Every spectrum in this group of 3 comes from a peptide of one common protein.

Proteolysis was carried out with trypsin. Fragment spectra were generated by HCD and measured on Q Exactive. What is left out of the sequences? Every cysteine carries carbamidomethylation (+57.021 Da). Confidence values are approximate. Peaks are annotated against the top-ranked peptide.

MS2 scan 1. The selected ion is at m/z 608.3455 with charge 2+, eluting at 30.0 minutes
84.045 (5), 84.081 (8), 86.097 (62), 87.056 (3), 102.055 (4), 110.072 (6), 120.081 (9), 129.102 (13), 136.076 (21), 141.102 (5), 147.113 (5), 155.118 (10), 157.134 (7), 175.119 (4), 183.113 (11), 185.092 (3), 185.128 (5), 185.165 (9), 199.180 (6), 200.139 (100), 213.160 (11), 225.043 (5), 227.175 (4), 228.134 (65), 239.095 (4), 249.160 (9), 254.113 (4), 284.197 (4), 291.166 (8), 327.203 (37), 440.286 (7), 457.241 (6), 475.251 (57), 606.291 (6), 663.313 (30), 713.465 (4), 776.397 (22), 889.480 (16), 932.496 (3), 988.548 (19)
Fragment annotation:
147.11: y1
291.17: y3
475.25: y5
606.29: y6
663.31: y7
776.40: y8
889.48: y9
988.55: y10
228.13: b2
327.20: b3
440.29: b4
129.10: y1-H2O
457.24: y5-H2O
87.06: a1
200.14: a2
185.09: int. PS
185.17: int. IV-CO
199.18: int. LI-CO
213.16: int. IV
227.18: int. LI
284.20: int. LIG
84.08: Imm-K-NH3
86.10: Imm-L/I
Best candidate: NIVLIGMPSSGK
Est. probability: 99%
Not ruled out: -

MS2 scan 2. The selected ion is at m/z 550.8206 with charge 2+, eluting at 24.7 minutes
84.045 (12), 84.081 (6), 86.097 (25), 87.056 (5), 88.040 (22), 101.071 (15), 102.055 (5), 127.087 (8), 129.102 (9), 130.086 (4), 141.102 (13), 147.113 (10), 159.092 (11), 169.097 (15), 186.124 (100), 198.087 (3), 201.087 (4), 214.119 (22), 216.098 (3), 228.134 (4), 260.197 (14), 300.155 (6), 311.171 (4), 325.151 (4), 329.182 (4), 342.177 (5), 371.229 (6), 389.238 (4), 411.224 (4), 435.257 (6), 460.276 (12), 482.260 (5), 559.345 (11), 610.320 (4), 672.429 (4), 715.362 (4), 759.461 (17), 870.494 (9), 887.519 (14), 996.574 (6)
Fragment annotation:
147.11: y1
260.20: y2
389.24: y3
460.28: y4
559.35: y5
672.43: y6
759.46: y7
887.52: y8
214.12: b2
342.18: b3
129.10: y1-H2O
130.09: y1-NH3
371.23: y3-H2O
870.49: y8-NH3
435.26: y8-H2O(2+)
325.15: b3-NH3
87.06: a1
186.12: a2
198.09: int. QS-H2O
201.09: int. AE
216.10: int. QS
228.13: int. VQ
300.16: int. VAE
311.17: int. QSI-H2O
329.18: int. QSI
84.05: Imm-E-H2O
84.08: Imm-K-NH3
86.10: Imm-L/I
101.07: Imm-Q
102.06: Imm-E
Best candidate: NVQSIVAEIK
Est. probability: 99%
Not ruled out: -

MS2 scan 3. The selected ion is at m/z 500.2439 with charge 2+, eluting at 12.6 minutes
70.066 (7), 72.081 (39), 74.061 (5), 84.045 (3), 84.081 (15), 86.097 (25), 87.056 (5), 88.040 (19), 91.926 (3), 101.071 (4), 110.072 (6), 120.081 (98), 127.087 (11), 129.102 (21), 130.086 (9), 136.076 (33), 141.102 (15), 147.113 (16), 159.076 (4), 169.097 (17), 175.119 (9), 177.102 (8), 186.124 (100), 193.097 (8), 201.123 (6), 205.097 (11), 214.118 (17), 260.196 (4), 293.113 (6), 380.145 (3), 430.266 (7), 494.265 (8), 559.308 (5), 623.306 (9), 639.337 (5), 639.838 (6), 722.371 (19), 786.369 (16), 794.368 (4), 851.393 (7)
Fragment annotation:
147.11: y1
260.20: y2
494.27: y4
623.31: y5
786.37: y6
214.12: b2
129.10: y1-H2O
130.09: y1-NH3
430.27: y4-CH4SO
559.31: y5-CH4SO
722.37: y6-CH4SO
87.06: a1
186.12: a2
293.11: int. YE
380.15: int. YES
72.08: Imm-V
84.05: Imm-E-H2O
84.08: Imm-K-NH3
86.10: Imm-L/I
136.08: Imm-Y
Best candidate: NVYESM[Oxidation]IK
Est. probability: 99%
Not ruled out: -

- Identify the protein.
  Shikimate kinase (aroK, A3DDD7, Acetivibrio thermocellus).

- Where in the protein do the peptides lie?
  NIVLIGMPSSGK (5-16), NVQSIVAEIK (151-160), NVYESMIK (161-168).

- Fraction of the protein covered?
  They account for 30 of the protein's 170 residues (18%).